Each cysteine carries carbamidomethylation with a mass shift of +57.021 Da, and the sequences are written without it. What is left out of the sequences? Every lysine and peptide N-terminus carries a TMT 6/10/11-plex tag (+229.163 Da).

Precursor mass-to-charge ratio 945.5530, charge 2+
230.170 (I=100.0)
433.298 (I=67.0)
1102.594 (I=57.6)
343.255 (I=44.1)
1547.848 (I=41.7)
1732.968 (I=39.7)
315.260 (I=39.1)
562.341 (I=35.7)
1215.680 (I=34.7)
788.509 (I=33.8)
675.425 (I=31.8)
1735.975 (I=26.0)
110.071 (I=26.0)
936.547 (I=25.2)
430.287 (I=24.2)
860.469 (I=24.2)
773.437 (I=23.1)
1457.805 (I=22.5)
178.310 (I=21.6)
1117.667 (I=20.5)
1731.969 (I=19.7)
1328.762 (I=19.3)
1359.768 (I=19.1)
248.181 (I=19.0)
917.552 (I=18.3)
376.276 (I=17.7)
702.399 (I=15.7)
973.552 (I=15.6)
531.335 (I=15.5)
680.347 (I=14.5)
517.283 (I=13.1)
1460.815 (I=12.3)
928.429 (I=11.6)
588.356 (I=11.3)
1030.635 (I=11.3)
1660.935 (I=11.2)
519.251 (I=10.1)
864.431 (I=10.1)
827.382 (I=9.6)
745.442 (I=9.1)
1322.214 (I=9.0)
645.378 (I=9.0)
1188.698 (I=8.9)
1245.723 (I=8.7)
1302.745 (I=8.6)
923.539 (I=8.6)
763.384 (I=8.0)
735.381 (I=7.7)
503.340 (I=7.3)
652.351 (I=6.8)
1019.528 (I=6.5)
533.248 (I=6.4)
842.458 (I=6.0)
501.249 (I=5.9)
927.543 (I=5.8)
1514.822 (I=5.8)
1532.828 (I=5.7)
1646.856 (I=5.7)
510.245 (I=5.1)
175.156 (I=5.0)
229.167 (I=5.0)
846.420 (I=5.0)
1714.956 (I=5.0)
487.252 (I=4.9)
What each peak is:
376.276 y1+
433.298 y2+
562.341 y3+
675.425 y4+
788.509 y5+
917.552 y6+
1030.635 y7+
1117.667 y8+
1188.698 y9+
1245.723 y10+
1302.745 y11+
1359.768 y12+
1460.815 y13+
1547.848 y14+
343.255 b1+
430.287 b2+
531.335 b3+
588.356 b4+
645.378 b5+
702.399 b6+
773.437 b7+
860.469 b8+
973.552 b9+
1102.594 b10+
1215.680 b11+
1328.762 b12+
1457.805 b13+
1514.822 b14+
842.458 b8-H2O+
315.260 a1+
503.340 a3+
745.442 a7+
936.547 precursor-H2O++
230.170 tag ion
Likeliest peptide: ISTGGGASLELLEGK, probability 99%
Calculated monoisotopic mass: 1889.0875 Da | Matched intensity: 71% | Bonds covered: 14 of 14 | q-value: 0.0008 | Observed mass: 1889.091 Da | Specificity: one end was not made by the enzyme | Residues whose order the peaks leave open: none

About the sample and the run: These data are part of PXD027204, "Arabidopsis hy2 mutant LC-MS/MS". Sample from Arabidopsis thaliana. Conditions of this sample: strain: Col-4; material: seedlings; genotype: wild type; medium: half-strength Murashige and Skoog, 1% sucrose, agar; fraction: 5. enzyme=trypsin. MS instrument: Orbitrap Fusion Lumos | fragmentation: HCD.